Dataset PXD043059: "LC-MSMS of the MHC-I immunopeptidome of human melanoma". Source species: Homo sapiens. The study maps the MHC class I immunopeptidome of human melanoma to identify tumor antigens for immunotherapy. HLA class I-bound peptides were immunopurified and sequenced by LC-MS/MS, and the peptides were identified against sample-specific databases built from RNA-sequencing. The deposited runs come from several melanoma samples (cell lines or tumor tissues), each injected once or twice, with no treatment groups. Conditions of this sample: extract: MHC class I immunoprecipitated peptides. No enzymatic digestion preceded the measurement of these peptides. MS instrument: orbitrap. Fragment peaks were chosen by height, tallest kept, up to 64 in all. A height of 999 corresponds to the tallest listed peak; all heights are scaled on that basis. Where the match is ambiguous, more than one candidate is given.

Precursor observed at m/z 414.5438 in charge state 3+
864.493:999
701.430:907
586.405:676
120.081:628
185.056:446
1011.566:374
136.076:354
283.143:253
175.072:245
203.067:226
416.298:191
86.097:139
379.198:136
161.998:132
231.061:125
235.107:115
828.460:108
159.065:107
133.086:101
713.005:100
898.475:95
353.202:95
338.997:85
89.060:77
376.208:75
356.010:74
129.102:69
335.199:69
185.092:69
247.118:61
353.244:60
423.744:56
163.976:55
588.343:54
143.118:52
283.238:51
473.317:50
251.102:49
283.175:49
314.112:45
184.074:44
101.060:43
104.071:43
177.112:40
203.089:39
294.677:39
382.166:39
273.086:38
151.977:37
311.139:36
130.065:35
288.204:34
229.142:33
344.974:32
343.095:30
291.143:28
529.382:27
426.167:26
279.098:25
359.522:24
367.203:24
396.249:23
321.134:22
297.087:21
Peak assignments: 288.204: y2 +RL, 416.298: y3 +K, 529.382: y4 +I, 586.405: y5 +G, 701.430: y6 +D, 864.493: y7 +Y, 1011.566: y8 +F, 231.061: b2 +DD, 423.744: y7-H2O 2+, 203.067: a2, 251.102: internal YD-CO, 279.098: internal YD, 283.143: internal FY-CO, 311.139: internal FY, 426.167: internal DFY, 86.097: imm(L/I), 120.081: imm(F), 136.076: imm(Y)
Assignment: DDFYDGIKRL (99%)
PTMs: none; Elemental formula: C56H84N14O18; Mass error: +0.6 ppm; Explained intensity: 61%; Bonds covered: 7 of 9; Precursor neutral mass: 1240.610 Da